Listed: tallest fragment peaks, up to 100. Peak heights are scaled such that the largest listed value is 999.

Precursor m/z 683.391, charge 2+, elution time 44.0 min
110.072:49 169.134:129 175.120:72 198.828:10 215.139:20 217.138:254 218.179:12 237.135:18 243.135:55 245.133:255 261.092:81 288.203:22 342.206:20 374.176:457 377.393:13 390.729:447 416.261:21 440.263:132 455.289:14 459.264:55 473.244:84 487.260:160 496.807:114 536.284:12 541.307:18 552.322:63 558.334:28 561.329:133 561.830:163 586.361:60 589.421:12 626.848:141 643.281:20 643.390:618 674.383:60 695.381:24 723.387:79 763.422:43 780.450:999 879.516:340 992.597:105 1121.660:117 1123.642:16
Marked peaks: 780.450 (y_7) | 643.390 (y_6) | 374.176 (b_3) | 390.729 (y_7(2+)) | 879.516 (y_8) | 245.133 (b_2) | 217.138 (a_2) | 561.830 (y_10(2+) M+1) | 487.260 (b_4) | 626.848 (y_11(2+)) | 561.329 (y_10(2+)) | 440.263 (y_8(2+)) | 1121.660 (y_10) | 496.807 (y_9(2+)) | 992.597 (y_9) | 473.244 (int MELV) | 261.092 (int ME) | 723.387 (b_6) | 175.120 (y_1) | 552.322 (y_10-H2O(2+)) | 674.383 (parent-H2O(2+)) | 586.361 (y_5) | 243.135 (int EL) | 459.264 (a_4) | 110.072 (imm H) | 763.422 (y_7-NH3) | 288.203 (y_2) | 416.261 (y_3) | 215.139 (int EL-CO) | 342.206 (int ELV) | 237.135 (int VH)
Proposed peptides:
1. LMELVHGGLQLR (confidence 99%)
Mods: none; From protein: Kinesin-like protein KIF25 (KIF25, Q9UIL4); Species: Homo sapiens; Precursor neutral mass: 1364.767 Da

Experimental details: Sample from Homo sapiens. Enzyme: trypsin. Precursors were fragmented using HCD.